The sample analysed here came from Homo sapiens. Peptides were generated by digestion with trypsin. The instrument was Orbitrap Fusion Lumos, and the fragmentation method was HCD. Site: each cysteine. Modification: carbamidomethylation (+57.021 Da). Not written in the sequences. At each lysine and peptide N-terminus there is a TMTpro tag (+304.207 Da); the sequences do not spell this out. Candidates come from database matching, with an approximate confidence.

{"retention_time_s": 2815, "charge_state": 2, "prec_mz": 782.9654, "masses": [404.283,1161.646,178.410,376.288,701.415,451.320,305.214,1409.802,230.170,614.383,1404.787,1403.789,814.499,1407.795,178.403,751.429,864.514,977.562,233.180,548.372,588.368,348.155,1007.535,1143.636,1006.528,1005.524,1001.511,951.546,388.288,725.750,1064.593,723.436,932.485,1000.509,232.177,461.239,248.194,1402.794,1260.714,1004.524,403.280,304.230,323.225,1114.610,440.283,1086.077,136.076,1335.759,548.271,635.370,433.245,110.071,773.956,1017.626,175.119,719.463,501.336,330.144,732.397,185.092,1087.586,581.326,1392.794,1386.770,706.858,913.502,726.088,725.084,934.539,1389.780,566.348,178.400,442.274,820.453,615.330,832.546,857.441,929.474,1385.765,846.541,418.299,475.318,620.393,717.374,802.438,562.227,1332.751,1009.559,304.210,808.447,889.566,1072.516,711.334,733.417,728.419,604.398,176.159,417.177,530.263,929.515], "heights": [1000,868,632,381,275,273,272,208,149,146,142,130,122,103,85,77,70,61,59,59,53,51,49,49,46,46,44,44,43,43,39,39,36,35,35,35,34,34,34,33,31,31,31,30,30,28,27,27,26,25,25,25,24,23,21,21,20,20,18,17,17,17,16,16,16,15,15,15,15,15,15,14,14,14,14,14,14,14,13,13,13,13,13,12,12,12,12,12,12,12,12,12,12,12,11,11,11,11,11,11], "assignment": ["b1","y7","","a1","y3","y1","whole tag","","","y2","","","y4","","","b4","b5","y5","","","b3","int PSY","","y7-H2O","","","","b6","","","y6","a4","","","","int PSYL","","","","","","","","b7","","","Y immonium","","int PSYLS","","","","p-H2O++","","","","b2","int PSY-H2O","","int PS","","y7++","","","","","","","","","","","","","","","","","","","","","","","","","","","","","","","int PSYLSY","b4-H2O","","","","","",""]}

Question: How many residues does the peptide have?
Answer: 8 amino acid residues.

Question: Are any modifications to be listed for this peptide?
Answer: No, none to report.

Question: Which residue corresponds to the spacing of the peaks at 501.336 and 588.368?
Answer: The gap is 87.032, which matches serine (S), residue mass 87.032.

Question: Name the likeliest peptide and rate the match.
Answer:
  VPSYLSYK	very high

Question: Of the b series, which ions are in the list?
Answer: b1, b2, b3, b4, b5, b6 and b7.

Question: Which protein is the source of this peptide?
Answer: Frizzled-2 (FZD2, Q14332), residues 207 to 214.

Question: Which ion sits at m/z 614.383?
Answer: The identity of the m/z 614.383 peak is y2: the last 2 residues (YK), charge 1+.

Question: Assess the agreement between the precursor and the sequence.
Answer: m/z (calc) = 782.9652; error = +0.3 ppm.